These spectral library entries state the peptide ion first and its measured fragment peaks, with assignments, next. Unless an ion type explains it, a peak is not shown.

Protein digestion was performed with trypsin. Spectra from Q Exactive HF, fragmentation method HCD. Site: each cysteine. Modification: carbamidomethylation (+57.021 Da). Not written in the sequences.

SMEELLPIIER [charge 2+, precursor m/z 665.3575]
peak(627.382, 100) <y5>
peak(191.085, 74) <a2>
peak(219.080, 39) <b2>
peak(740.467, 33) <y6>
peak(175.119, 32) <y1>
peak(259.093, 25) <EE internal>
peak(853.552, 23) <y7>
peak(1111.632, 21) <y9>
peak(982.591, 19) <y8>
peak(348.122, 16) <b3>
peak(477.166, 14) <b4>
peak(183.149, 11) <LP-CO internal>
peak(211.144, 10) <LP internal>
peak(241.081, 9) <EE-H2O internal>
peak(372.179, 8) <EEL internal>
peak(243.132, 8) <EL internal>
peak(610.355, 7) <y5-NH3>
peak(354.165, 7) <EEL-H2O internal>
peak(324.229, 5) <LLP internal>
peak(231.098, 5) <EE-CO internal>
Assignment confidence: very strong